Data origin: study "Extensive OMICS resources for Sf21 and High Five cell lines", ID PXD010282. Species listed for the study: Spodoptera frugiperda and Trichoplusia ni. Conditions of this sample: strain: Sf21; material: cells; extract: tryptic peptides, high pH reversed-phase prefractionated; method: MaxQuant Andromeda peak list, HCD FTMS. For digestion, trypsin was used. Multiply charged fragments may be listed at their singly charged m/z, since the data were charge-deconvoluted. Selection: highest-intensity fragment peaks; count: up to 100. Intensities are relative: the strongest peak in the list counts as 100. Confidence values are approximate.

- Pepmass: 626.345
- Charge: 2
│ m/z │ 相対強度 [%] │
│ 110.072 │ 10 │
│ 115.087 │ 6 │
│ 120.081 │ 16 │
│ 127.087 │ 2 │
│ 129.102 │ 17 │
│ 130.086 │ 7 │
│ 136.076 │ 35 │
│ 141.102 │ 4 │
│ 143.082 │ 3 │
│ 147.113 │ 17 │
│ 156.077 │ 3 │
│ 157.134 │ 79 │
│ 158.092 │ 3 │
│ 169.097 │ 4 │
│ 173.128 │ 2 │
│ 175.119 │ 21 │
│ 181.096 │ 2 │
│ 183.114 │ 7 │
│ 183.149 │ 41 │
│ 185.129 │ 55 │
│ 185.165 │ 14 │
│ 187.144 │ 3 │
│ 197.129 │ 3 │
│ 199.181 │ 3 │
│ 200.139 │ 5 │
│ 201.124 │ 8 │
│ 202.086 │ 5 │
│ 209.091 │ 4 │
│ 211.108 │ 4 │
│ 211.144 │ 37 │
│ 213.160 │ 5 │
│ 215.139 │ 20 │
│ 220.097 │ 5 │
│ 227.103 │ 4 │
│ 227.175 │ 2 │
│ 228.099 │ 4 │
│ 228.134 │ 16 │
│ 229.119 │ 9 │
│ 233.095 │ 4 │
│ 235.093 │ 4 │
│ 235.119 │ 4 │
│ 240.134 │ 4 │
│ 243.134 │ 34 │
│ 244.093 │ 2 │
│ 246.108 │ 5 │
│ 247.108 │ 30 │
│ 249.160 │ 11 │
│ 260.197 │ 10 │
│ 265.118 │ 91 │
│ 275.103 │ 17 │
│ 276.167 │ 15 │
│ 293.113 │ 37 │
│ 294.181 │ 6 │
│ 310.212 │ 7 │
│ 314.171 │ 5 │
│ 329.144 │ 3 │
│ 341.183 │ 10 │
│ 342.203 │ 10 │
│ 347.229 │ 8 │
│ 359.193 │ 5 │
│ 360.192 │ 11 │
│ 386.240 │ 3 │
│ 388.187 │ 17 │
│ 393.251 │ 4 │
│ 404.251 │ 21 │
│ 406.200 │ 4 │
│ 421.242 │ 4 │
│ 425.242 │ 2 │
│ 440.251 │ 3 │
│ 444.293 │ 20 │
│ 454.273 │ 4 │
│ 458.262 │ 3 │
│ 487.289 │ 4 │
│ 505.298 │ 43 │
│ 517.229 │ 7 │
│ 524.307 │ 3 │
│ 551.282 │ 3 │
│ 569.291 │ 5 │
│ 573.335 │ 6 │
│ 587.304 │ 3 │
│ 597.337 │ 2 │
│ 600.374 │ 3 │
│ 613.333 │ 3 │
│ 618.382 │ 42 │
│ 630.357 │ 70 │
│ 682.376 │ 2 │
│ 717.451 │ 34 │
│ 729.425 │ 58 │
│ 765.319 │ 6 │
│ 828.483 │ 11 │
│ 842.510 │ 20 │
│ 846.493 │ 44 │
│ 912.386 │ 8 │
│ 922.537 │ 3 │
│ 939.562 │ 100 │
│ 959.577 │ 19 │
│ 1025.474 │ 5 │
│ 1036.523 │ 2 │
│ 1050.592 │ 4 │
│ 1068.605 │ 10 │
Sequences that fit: {"EYIEVITGSIK": 0.99}
Modifications: none | Theoretical neutral mass: 1250.6758 Da | Explained intensity: 36% | Cleavages seen: 9 of 10 | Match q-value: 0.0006 | Observed mass: 1250.675 Da
Explained peaks: 147.113 [y1] | 260.197 [y2] | 347.229 [y3] | 404.251 [y4] | 505.298 [y5] | 618.382 [y6] | 717.451 [y7] | 846.493 [y8] | 959.577 [y9] | 293.113 [b2] | 406.200 [b3] | 129.102 [y1-18] | 130.086 [y1-17] | 386.240 [y4-18] | 487.289 [y5-18] | 600.374 [y6-18] | 828.483 [y8-18] | 275.103 [b2-18] | 388.187 [b3-18] | 517.229 [b4-18] | 265.118 [a2] | 228.099 [int(TGS-18)] | 246.108 [int(TGS)] | 342.203 [int(IEV)] | 359.193 [int(ITGS)] | 136.076 [Imm-Y]